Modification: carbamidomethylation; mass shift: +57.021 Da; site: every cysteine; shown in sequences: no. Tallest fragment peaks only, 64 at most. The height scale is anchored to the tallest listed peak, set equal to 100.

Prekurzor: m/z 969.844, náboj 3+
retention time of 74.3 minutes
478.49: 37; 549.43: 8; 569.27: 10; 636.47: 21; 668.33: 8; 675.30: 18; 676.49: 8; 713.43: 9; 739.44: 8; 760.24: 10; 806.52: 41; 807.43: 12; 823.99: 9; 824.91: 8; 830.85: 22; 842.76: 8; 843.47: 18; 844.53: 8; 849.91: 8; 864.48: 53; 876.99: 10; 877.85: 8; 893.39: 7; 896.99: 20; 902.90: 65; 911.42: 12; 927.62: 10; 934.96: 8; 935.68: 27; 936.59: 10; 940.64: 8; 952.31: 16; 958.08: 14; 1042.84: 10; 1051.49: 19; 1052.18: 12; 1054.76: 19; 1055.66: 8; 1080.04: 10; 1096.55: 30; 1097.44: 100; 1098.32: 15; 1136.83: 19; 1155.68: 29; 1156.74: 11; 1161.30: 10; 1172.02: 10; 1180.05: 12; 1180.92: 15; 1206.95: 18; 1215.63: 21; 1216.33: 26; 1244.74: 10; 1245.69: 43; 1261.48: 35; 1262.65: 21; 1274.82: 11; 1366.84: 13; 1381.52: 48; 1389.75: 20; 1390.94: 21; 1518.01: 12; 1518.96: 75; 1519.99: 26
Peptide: SDDTPAK(+6.02)PSSSGMK(+6.02)PFLTLEGISAPLDK(+6.02)
ID confidence: very likely
Lower-ranked matches: none in contention
Formula: C108[13C]18H205N31O44S
Calculated mass: 2906.5081 Da
Explained intensity: 35%
Bond coverage: 11 of 27
Source protein: 3-isopropylmalate dehydratase (LEU1, P07264)
Location: 533-560
Fragment matches: y4 = 478.49; y5 = 549.43; y6 = 636.47; y8 = 806.52; y9 = 935.68; y22++ = 1161.30; y24++ = 1245.69; y24+++ = 830.85; y25+++ = 864.48; y26+++ = 902.90; b21++ = 1080.04; b24++ = 1215.63; b25+++ = 843.47; b20-H2O++ = 1042.84; b24-H2O++ = 1206.95; b22++ or b12 = 1136.83; y8 M+1 = 807.43; y9 M+1 = 936.59

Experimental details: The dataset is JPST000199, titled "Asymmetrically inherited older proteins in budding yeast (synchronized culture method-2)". Taxon: Saccharomyces cerevisiae. Recorded for this sample: run type: fraction series; material: daughter cells; time: one synchronized cell cycle from virgin G1 cells; fraction: 4. Enzyme used for proteolysis: trypsin. The instrument used was LTQ Orbitrap. MS2 resolution: low (0.5 m/z tolerance).